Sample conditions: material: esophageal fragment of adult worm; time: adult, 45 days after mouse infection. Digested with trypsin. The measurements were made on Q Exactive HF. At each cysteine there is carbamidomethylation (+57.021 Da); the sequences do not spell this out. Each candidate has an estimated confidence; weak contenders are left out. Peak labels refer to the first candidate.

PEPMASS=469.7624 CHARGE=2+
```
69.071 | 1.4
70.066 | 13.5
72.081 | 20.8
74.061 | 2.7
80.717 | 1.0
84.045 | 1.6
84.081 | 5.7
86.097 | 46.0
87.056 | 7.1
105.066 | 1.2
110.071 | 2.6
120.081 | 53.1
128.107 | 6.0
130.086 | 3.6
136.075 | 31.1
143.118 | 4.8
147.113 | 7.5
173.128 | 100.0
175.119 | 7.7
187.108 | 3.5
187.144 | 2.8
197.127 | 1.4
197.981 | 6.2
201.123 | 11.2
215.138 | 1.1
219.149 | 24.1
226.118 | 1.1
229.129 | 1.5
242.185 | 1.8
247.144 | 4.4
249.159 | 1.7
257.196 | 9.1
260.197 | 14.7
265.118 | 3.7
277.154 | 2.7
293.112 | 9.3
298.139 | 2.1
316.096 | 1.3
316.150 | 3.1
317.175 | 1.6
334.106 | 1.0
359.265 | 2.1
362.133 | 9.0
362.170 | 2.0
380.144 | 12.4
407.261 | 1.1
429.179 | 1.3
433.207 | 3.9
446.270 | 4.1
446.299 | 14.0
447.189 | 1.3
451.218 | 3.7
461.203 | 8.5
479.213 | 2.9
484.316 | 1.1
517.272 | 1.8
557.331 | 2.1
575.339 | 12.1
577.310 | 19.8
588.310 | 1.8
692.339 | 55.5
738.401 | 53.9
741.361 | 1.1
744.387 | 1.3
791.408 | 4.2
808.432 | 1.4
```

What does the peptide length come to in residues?
The peptide has 8 residues.

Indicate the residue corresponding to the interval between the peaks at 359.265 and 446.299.
The separation is 87.034, consistent with serine (S) at residue mass 87.032.

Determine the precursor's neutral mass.
The neutral mass is 937.510 Da, from (m/z − 1.00728) × 2.

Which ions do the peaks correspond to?
147.113,y_1
260.197,y_2
359.265,y_3
446.299,y_4
575.339,y_5
738.401,y_6
201.123,b_2
130.086,y_1-NH3
242.185,y_2-H2O
215.138,y_4-NH3++
557.331,y_5-H2O
173.128,a_2
187.108,int. SV
249.159,int. IY-CO
265.118,int. YE-CO
277.154,int. IY
293.112,int. YE
298.139,int. ESV-H2O
316.150,int. ESV
362.133,int. YES-H2O
380.144,int. YES
479.213,int. YESV
72.081,immonium V
84.045,immonium E-H2O
84.081,immonium K-NH3
86.097,immonium L/I
136.075,immonium Y

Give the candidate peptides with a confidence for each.
SIYESVLK (prob. 0.99)
Likely also present: FVDMSIAR, 2+, precursor 469.74. Ions: y_1 175.119, b_2 247.144, b_3 362.170, y_4 446.270, y_5 577.310, y_6 692.339, y_7 791.408